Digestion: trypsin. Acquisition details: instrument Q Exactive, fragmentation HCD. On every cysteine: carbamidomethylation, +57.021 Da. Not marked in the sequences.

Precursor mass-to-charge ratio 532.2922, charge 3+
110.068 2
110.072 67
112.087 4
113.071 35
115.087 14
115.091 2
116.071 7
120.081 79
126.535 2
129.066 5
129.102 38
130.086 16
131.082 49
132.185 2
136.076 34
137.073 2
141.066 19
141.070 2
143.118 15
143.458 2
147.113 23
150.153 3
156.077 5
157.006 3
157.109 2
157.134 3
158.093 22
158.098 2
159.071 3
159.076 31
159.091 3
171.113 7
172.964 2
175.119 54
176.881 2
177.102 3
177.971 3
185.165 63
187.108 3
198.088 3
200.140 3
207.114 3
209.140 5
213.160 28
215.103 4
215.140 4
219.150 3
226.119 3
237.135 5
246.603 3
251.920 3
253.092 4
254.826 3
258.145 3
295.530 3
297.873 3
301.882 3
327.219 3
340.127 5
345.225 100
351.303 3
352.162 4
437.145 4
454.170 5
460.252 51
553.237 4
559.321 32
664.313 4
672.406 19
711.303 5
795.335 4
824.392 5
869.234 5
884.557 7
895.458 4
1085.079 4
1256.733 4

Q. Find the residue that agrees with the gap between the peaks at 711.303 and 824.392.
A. The separation is 113.089, consistent with leucine or isoleucine (L/I) at residue mass 113.084.

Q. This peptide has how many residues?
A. Length: 15 residues.

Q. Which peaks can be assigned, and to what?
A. y1 +R (175.119), y3 +GI (345.225), y4 +D (460.252), y5 +V (559.321), y6 +L (672.406), y8 +LV (884.557), b2 +GT (159.076), b7 (711.303), b8 +L (824.392), y1-H2O (157.109), y1-NH3 (158.093), b2-H2O (141.066), a2 (131.082), int GI-CO (143.118), int GI (171.113), int VL-CO (185.165), int VD-CO (187.108), int HV-CO (209.140), int VL (213.160), int VD (215.103), int HV (237.135), int DH (253.092), int SDH (340.127), int DHV (352.162), int NSDH (454.170), immonium H (110.072), immonium R-NH3 (112.087)

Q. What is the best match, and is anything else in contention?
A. GTNSDHVLVLVDGIR
Confidence: 99%
Could also be: none found

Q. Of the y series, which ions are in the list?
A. y1, y3, y4, y5, y6 and y8.

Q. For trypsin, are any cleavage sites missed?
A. No missed cleavages.

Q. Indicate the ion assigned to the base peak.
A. It is y3 at m/z 345.225: the last 3 residues (GIR), charge 1+.

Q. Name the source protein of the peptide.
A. TonB-dependent receptor (EAY46_24070, A0ABR9ZC99), residues 85 to 99; the same sequence is also encoded elsewhere (other genes: 1).